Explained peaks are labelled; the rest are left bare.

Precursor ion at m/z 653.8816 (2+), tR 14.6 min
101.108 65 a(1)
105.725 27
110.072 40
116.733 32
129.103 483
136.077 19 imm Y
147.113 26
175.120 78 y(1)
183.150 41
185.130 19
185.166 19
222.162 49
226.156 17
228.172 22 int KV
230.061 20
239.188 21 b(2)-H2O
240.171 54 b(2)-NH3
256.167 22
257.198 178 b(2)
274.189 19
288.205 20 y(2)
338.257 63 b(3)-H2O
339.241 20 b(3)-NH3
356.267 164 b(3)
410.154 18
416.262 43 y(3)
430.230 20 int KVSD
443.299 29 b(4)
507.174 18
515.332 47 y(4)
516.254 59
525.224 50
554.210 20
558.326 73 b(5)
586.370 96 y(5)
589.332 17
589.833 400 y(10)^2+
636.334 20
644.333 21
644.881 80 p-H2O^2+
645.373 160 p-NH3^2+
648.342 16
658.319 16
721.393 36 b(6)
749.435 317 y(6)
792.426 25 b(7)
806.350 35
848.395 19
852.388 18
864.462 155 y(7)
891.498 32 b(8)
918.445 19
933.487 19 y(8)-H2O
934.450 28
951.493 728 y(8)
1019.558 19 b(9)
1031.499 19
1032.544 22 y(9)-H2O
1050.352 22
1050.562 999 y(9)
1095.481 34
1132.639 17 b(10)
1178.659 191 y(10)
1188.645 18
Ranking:
- KKVSDYAVQLR, firm, 99%
Elemental formula: C58H99N17O17
Calculated monoisotopic mass: 1305.7405 Da
Explained intensity: 77%
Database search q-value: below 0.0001
Observed mass: 1305.749 Da
Order not fixed by the main ion series: none

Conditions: The study covers Nitratidesulfovibrio vulgaris str. Hildenborough and Methanococcus maripaludis S2. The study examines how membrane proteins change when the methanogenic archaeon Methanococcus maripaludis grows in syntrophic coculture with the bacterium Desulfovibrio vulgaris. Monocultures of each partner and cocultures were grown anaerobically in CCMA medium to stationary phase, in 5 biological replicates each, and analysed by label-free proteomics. Experimental condition: material: whole cells; medium: CCMA medium, anaerobic, 37 °C; time: stationary phase. The enzyme used for digestion was trypsin. How were the spectra acquired? On Orbitrap Exploris 480, using HCD.